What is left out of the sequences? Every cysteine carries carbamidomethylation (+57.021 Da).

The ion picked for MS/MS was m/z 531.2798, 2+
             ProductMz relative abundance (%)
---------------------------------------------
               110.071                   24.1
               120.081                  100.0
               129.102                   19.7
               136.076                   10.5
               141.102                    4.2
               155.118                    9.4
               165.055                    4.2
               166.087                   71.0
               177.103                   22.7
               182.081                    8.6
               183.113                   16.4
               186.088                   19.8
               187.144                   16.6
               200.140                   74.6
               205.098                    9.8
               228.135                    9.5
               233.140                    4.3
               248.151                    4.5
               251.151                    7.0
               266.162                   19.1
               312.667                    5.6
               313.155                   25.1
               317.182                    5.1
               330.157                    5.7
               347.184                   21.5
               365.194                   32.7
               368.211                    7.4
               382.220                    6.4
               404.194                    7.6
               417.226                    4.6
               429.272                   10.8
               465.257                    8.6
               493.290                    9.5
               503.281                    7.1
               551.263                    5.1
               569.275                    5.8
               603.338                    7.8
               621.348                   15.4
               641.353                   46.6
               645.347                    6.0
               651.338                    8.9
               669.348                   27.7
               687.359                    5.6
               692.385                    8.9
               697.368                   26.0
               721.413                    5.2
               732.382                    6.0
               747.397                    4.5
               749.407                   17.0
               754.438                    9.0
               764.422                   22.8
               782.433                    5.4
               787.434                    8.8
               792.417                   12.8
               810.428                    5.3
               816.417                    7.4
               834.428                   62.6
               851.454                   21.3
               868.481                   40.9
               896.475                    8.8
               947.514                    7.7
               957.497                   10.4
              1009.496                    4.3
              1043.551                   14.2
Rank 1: NLHKQAGFF
How sure: high, 99%
Modified residues: none; Elemental formula: C50H72N14O12; Monoisotopic mass: 1060.5454 Da; Mass error: -0.3 ppm; Explained intensity: 62%; Bond coverage: 8 of 8; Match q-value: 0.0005; Protein: Citramalyl-CoA lyase, mitochondrial (C01G10.7, Q93167); Position in protein: 172-180; Species: Caenorhabditis elegans; Order taken from the database: none
Identified fragments:
y1 166.087
y2 313.155
y5 569.275
y6 697.368
y7 834.428
y8 947.514
b2 228.135
b3 365.194
b4 493.290
b5 621.348
b6 692.385
b7 749.407
b8 896.475
b3-H2O 347.184
b5-H2O 603.338
b7-NH3 732.382
a2 200.140
a7 721.413
a8 868.481
int. GF-CO 177.103
int. GF 205.098
int. LH 251.151
int. HK 266.162
int. QAGF 404.194
int. HKQA 465.257
H immonium 110.071
F immonium 120.081

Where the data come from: The sample comes from Caenorhabditis elegans. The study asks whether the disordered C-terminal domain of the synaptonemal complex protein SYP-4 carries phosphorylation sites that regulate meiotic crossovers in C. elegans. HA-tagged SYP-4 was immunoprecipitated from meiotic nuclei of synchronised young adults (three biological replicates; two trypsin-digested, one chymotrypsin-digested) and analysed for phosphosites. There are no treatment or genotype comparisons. Experimental condition: strain: syp-4::ha(ie29); gfp::cosa-1(meIs8); genotype: HA-tagged SYP-4, GFP-tagged COSA-1; material: meiotic nuclei from germline; time: young adult (48 hours after L1); medium: peptone-enriched nematode growth medium with E. coli OP50; treatment: bait: anti-HA antibody (SYP-4::HA); extract: anti-HA immunoprecipitation, in-gel digestion. The proteins were cleaved with chymotrypsin.